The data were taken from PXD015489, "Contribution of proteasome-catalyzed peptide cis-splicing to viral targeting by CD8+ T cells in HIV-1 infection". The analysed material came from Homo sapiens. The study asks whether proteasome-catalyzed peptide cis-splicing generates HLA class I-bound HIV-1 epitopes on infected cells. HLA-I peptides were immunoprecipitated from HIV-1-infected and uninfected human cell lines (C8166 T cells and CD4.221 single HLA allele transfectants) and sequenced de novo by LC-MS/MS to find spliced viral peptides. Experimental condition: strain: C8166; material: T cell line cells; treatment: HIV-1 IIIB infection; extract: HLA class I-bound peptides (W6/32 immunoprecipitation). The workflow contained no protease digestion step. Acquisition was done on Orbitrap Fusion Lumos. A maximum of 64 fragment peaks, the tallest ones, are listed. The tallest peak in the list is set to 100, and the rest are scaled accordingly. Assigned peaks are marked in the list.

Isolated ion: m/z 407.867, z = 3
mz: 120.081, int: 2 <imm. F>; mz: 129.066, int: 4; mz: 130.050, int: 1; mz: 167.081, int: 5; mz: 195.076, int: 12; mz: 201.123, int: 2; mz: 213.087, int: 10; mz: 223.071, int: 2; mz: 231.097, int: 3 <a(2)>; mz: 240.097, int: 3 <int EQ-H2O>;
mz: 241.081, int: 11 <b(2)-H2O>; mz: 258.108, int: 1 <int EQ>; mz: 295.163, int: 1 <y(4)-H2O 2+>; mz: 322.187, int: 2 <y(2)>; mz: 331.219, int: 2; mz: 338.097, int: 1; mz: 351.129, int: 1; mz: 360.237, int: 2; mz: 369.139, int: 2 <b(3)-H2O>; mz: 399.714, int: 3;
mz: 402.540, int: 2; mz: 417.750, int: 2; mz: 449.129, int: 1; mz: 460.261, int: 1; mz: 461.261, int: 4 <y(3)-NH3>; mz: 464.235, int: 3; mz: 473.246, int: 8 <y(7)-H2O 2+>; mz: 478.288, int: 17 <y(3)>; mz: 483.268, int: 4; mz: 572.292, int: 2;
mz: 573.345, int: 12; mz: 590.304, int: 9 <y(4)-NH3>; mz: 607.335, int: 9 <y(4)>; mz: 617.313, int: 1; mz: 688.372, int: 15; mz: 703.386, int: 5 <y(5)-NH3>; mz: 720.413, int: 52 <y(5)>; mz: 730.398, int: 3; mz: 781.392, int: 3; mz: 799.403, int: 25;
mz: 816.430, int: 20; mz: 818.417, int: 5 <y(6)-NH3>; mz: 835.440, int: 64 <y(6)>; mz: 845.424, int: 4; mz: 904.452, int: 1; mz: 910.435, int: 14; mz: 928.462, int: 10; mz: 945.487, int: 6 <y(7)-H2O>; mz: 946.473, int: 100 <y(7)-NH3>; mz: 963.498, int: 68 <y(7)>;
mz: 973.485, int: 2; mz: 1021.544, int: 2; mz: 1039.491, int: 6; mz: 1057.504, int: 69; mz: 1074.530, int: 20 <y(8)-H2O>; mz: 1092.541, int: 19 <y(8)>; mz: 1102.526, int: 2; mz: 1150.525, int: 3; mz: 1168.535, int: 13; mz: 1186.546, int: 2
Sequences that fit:
- EEQDLERRF (prob. 0.99)
Modified residues: none
Bonds covered: 7 of 8
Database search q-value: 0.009
Source protein: EH domain-binding protein 1-like protein 1 (EHBP1L1, Q8N3D4)
Protein's organism: Homo sapiens